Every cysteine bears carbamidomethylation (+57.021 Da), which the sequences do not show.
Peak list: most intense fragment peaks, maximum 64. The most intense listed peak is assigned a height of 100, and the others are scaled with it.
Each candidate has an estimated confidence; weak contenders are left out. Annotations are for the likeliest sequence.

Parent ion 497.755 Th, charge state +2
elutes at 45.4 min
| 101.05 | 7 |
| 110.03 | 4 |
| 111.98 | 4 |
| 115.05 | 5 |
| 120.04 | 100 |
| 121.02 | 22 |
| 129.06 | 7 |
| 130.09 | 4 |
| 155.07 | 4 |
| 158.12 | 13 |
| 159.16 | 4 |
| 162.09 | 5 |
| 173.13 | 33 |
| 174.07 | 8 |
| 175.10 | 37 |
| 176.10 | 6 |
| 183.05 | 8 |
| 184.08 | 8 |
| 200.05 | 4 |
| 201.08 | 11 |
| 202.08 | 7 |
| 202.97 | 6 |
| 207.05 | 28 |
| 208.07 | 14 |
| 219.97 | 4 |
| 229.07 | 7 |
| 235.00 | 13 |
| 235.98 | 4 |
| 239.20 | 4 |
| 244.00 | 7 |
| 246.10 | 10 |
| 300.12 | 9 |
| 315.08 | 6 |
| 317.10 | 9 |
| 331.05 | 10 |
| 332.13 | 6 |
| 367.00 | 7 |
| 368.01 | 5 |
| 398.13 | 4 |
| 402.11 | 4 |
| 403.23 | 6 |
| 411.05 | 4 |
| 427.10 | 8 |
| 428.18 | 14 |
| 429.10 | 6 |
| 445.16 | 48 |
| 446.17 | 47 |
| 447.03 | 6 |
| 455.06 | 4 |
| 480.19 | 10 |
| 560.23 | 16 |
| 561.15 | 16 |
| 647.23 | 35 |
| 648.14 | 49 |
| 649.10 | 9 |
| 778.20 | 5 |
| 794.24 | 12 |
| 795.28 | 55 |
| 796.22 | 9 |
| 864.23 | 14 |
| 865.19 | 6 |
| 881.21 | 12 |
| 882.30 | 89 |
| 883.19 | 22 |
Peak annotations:
ion	m/z
y1 +R	175.10
y2 +A	246.10
y3 +A	317.10
y4 +Q	445.16
y5 +D	560.23
y6 +S	647.23
y7 +F	794.24
y8 +S	881.21
b2 +IS	201.08
y1-NH3	158.12
y2-NH3	229.07
y3-NH3	300.12
y4-NH3	428.18
y8-NH3	864.23
b2-H2O	183.05
b2-NH3	184.08
a2	173.13
imm(F)	120.04
y4-NH3 isotope	429.10
y8-NH3 isotope	865.19
Proposed peptides:
1. ISFSDQAAR	confident
PTMs: none
Explained intensity: 43%
Backbone bonds with an ion: 8 of 8
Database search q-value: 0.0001
Protein: Conserved structural protein (ORF84, F1D1A6)
Neutral mass: 993.495 Da

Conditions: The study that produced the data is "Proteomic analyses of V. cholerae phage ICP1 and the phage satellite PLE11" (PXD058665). Organisms in this study: Vibrio cholerae O1 biovar El Tor str. N16961 and Vibrio phage ICP1_2006_E. Conditions of this sample: strain: ICP1_2006_Dha_E deltaCRISPR deltacas2-3; material: purified ICP1 virions; genotype: PLE-negative host; treatment: infection with ICP1_2006_Dha_E deltaCRISPR deltacas2-3 at MOI 2.5. Digestion protease: trypsin. For these measurements the instrument was Orbitrap Fusion Lumos and fragmentation was done by HCD. The fragment scans are low resolution (about ±0.5 m/z).